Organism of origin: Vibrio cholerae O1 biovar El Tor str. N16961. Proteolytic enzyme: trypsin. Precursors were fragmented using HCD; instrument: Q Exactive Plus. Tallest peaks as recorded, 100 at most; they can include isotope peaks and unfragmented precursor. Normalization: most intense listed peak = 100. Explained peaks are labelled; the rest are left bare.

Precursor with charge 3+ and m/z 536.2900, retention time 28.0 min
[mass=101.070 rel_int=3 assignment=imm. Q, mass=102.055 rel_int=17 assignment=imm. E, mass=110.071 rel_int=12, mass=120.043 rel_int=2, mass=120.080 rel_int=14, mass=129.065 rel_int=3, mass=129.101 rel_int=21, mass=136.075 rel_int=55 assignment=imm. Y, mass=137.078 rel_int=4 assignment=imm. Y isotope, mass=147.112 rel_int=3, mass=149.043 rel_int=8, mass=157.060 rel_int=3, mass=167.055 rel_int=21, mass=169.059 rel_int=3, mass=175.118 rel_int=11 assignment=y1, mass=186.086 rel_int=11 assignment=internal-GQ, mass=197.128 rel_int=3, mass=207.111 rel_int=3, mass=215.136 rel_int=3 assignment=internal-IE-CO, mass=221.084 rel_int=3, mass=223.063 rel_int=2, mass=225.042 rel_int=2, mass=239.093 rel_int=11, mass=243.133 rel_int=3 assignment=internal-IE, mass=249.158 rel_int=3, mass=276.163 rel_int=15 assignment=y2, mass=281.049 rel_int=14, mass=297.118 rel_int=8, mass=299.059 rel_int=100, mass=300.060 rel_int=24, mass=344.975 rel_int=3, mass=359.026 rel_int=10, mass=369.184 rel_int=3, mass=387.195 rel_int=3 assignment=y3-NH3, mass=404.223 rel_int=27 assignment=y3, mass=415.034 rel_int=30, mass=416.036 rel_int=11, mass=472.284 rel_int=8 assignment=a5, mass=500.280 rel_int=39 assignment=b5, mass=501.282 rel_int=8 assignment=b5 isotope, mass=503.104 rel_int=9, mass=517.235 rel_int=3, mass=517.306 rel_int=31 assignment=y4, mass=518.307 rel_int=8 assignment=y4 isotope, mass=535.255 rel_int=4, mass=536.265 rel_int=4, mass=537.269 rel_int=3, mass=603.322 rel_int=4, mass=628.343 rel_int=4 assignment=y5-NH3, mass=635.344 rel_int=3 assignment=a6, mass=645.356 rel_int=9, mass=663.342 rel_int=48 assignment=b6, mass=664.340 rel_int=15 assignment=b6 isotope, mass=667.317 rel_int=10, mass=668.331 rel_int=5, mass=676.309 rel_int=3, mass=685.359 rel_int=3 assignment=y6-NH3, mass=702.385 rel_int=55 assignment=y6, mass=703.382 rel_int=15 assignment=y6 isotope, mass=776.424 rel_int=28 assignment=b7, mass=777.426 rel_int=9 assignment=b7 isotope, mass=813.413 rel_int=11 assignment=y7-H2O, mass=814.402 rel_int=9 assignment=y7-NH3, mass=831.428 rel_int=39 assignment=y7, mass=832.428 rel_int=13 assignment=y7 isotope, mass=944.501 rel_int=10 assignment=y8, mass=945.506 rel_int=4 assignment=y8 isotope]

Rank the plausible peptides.
KGSQVYIEGQLQTR
Estimated probability: 99%